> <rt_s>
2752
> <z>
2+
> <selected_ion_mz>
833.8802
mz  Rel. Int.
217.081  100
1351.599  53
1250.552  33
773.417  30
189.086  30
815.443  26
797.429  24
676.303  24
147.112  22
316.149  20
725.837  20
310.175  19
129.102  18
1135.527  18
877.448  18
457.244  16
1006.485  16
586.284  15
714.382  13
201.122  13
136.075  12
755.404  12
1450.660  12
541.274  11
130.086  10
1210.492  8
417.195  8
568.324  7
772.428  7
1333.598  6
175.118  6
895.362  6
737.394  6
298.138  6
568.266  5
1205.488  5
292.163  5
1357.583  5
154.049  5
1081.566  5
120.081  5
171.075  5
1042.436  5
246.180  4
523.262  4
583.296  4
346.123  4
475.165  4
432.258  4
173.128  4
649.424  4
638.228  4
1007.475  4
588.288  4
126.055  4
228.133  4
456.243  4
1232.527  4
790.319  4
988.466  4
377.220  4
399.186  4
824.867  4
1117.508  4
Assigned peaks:
| m/z | ion |
|---|---|
| 147.11 | y1 |
| 310.18 | y2 |
| 457.24 | y3 |
| 586.28 | y4 |
| 714.38 | y5 |
| 877.45 | y6 |
| 1006.49 | y7 |
| 1135.53 | y8 |
| 568.27 | y8^2+ |
| 1250.55 | y9 |
| 1351.60 | y10 |
| 676.30 | y10^2+ |
| 1450.66 | y11 |
| 725.84 | y11^2+ |
| 217.08 | b2 |
| 316.15 | b3 |
| 417.20 | b4 |
| 1357.58 | b11 |
| 129.10 | y1-H2O |
| 130.09 | y1-NH3 |
| 292.16 | y2-H2O |
| 988.47 | y7-H2O |
| 1117.51 | y8-H2O |
| 1333.60 | y10-H2O |
| 298.14 | b3-H2O |
| 399.19 | b4-H2O |
| 189.09 | a2 |
| 824.87 | prec-H2O^2+ |
| 173.13 | int(VT-CO) |
| 201.12 | int(VT) |
| 346.12 | int(TDE) |
| 475.17 | int(TDEE) |
| 120.08 | immonium F |
| 136.08 | immonium Y |
Candidate: SEVTDEEYKEFYK
Conf.: 99%
PTMs: none
Chemical formula: C75H107N15O28
Precursor mass error: +2.9 ppm
Cleavages seen: 11 of 12
From protein: Chaperone protein HtpG (htpG, P22359)
Observed mass: 1665.746 Da
Order taken from the database: S1-E2

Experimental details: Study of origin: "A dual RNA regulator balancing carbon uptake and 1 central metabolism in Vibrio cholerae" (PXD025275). Origin (species): Vibrio cholerae O1 biovar El Tor str. N16961. The sample: material: cell lysate immunoprecipitate; genotype: wild type with SPA-tagged vcdP over-expression plasmid; treatment: anti-FLAG pull-down; medium: LB; time: mid-log phase. The digesting enzyme was trypsin. Fragmentation by HCD; spectra measured on Q Exactive Plus.